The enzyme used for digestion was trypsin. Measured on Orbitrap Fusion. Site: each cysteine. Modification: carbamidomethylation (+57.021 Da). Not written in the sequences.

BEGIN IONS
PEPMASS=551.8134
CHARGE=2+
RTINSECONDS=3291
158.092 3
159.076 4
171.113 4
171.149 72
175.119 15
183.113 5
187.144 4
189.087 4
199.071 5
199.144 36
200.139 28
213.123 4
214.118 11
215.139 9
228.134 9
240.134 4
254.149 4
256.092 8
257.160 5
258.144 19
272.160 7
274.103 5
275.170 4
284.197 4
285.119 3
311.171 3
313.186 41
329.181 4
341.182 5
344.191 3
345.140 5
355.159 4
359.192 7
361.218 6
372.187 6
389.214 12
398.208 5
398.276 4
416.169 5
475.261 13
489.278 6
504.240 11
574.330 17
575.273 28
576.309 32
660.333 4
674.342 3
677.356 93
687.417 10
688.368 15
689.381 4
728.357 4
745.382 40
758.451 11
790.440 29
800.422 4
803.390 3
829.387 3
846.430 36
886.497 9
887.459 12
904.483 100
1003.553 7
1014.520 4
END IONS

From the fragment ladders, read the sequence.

Charge 2+ and m/z 551.8134 put the neutral mass of the precursor at 1101.612 Da.

y-ion ladder, read starting at the C-terminus, from H2O plus a proton (19.018):
y1 175.119: +156.101 = R
y(n) 361.218: +186.099 = possibly W, or S + V (order not shown)
y(n) 489.278: +128.060 = Q
y(n) 576.309: +87.031 = S
y(n) 677.356: +101.047 = T
y(n) 790.440: +113.084 = L/I
y(n) 904.483: +114.043 = N
y(n) 1003.553: +99.070 = V
Spacing between the final y ion and MH+: 99.07 = V

With a proton (1.007) as the starting point, the b ladder from the N-terminus reads:
b2 199.144: +198.137 = perhaps V + V
b3 313.186: +114.042 = N

Combined: VVNLTSQ<gap 186.099>R. These steps give only the mass of each gap. L = Leu or Ile.

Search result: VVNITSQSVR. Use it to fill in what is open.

- SV: calculated 186.100, observed 186.099
The whole peptide comes to 1101.614 Da, against 1101.612 measured.

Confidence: 0.99
Identified fragments:
158.092	y1-NH3
171.149	a2
175.119	y1
187.144	int. IT-CO
189.087	int. TS
199.144	b2
200.139	int. NI-CO
214.118	int. VN
215.139	int. IT
228.134	int. NI
257.160	y2-NH3
311.171	int. NIT-H2O
313.186	b3
329.181	int. NIT
344.191	y3-NH3
361.218	y3
489.278	y4
576.309	y5
660.333	y6-NH3
677.356	y6
790.440	y7
887.459	y8-NH3
904.483	y8
1003.553	y9
Probable co-eluting peptide: SGLTGLADNQK [z=2] - b3 258.144, y2 275.170, b4 359.192, y3 389.214, y4 504.240, y5 575.273, y7 745.382, y8 846.430